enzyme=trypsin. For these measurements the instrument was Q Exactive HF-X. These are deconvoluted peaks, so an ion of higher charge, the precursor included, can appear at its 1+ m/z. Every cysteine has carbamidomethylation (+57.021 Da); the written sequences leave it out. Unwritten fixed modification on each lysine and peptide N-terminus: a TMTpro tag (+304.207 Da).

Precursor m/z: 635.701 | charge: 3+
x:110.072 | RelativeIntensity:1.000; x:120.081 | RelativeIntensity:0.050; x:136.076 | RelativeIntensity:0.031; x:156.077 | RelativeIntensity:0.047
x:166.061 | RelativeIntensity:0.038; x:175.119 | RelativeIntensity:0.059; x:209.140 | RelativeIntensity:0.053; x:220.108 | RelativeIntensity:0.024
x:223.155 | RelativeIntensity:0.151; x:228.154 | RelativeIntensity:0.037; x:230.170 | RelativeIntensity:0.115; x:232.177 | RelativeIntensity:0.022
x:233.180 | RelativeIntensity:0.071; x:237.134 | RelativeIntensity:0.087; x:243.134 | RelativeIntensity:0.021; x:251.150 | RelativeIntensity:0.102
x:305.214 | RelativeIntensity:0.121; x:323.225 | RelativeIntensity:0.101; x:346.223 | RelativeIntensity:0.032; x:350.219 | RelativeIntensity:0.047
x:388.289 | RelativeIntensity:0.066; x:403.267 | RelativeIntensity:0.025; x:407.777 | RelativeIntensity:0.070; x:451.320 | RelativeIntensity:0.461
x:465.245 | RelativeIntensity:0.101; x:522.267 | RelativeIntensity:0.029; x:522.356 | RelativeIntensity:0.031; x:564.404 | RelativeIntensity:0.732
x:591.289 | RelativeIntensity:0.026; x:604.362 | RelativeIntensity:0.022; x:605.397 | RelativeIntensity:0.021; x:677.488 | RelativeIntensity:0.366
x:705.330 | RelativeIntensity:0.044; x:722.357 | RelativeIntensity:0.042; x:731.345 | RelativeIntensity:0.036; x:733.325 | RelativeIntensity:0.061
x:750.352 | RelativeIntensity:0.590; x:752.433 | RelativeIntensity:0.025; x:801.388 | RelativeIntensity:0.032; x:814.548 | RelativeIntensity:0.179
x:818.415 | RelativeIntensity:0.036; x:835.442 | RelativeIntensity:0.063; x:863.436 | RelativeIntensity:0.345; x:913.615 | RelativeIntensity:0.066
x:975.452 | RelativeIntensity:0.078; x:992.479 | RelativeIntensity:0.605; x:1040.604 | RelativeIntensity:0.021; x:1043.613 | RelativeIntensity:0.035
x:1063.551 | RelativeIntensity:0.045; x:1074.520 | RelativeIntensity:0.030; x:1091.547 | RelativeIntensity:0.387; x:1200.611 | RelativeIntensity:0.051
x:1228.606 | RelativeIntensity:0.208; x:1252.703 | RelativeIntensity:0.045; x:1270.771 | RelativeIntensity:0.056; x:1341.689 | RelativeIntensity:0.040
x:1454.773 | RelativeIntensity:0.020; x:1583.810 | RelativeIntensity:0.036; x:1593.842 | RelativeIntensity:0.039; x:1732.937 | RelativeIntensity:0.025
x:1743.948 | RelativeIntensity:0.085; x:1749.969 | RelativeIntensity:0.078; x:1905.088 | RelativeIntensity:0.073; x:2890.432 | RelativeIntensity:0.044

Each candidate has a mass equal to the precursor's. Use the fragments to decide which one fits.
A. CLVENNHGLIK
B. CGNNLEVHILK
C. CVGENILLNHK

B, sequence CGNNLEVHILK.

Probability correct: 99%
What each peak is:
- immonium H, 110.072
- y2+, 564.404
- b6+, 992.479
- b4+, 750.352
- y1+, 451.320
- b7+, 1091.547
- y3+, 677.488
- b5+, 863.436
- b8+, 1228.606
- y4+, 814.548
- internal-HI-CO, 223.155
- whole tag, 305.214
- internal-HI, 251.150
- b1+, 465.245
- internal-VH, 237.134
- b6-NH3+, 975.452
- precursor+, 1905.088
- y4++, 407.777
- y5+, 913.615
- a5+, 835.442
- b4-NH3+, 733.325
- internal-VH-CO, 209.140
- a8+, 1200.611
- internal-VHI, 350.219
- a7+, 1063.551
- a4+, 722.357
- b9+, 1341.689
- b7-NH3+, 1074.520
- b2+, 522.267
- internal-LE, 243.134
- b10+, 1454.773